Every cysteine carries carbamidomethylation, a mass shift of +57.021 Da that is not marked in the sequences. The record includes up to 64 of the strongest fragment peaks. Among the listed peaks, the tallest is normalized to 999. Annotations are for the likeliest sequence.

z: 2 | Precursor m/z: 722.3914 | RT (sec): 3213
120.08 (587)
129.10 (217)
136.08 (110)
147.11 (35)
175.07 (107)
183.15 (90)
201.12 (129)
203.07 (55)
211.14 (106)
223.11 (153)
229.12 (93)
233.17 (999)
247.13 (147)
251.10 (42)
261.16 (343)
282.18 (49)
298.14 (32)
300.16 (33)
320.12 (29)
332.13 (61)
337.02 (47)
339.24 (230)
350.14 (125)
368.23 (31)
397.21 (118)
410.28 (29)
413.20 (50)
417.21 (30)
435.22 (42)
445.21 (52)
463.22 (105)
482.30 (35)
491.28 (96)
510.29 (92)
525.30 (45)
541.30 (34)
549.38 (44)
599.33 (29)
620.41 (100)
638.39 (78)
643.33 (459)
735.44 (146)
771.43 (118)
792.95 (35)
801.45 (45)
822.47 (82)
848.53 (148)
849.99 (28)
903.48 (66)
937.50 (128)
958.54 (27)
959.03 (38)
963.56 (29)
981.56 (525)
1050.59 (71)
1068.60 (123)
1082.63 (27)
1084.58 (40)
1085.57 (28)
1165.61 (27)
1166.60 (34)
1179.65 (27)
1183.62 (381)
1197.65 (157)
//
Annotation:
120.08: immonium F
175.07: int. N(deam)S-CO
183.15: int. PL-CO
203.07: int. N(deam)S
211.14: int. PL
229.12: y2-H2O
233.17: a2
247.13: y2
261.16: b2
282.18: int. PLA
300.16: int. LAD
332.13: int. FN(deam)S-H2O
339.24: int. PLK
350.14: int. FN(deam)S
397.21: int. PLAD
410.28: int. KPLA
413.20: int. N(deam)SPL
435.22: a4
445.21: b4-H2O
463.22: b4
491.28: y9++
510.29: int. PLADL
549.38: int. PLKPL
599.33: b11++
620.41: int. PLKPLA
643.33: y6
771.43: y7
801.45: b7
963.56: y9-H2O
981.56: y9
1050.59: y10-H2O
1068.60: y10
1082.63: b10
1165.61: y11-H2O
1166.60: y11-NH3
1179.65: b11-H2O
1183.62: y11
1197.65: b11
First choice: LFN(deam)SPLKPLADLD
Est. probability: 99%
Formula: C67H106N14O21
Calculated monoisotopic mass: 1442.7657 Da
Mass error: +1.8 ppm
Share of listed intensity explained: 76%
Bonds covered: 7 of 12
Precursor neutral mass: 1442.768 Da

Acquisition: The sample comes from Homo sapiens. Spectra were acquired by HCD fragmentation.